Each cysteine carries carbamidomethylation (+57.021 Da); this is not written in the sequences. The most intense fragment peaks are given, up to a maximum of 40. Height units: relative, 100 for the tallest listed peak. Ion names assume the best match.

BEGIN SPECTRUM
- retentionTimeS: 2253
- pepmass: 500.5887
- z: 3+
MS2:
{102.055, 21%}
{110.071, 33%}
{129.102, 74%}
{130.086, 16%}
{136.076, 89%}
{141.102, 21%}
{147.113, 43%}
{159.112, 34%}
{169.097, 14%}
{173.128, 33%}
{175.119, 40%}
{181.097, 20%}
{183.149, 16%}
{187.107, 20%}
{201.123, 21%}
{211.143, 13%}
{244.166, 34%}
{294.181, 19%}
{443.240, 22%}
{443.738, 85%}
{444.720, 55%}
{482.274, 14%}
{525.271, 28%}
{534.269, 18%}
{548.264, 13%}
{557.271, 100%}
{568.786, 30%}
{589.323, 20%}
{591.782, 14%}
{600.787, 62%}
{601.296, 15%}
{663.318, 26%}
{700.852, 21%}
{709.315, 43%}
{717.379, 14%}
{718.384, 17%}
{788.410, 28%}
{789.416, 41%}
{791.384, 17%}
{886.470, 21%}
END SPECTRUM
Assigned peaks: 147.113 [y1 +K], 557.271 [y10²⁺], 600.787 [y11²⁺ +S], 187.107 [b2 +VS], 129.102 [y1-H2O], 130.086 [y1-NH3], 525.271 [y10-CH4SO²⁺], 548.264 [y10-H2O²⁺], 568.786 [y11-CH4SO²⁺], 591.782 [y11-H2O²⁺], 169.097 [b2-H2O], 159.112 [a2], 102.055 [E immonium], 110.071 [H immonium]
Candidate: VSISPGDHVM[+15.9949]EGKK
Chance of being right: 90%
Lower-ranked matches: nothing close
Monoisotopic mass: 1498.7450 Da | Error: -0.5 ppm | Cleavages seen: 4 of 13 | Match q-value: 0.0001 | Organism: Mus musculus | Precursor neutral mass: 1498.744 Da | Order not fixed by the main ion series: V1-S2, P5-K13

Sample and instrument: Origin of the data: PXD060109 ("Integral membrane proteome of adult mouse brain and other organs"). Sample from Mus musculus. Conditions of this sample: genotype: wild type; material: spleen; extract: integral membrane fraction (carbonate-extracted); time: adult. For digestion, trypsin was used.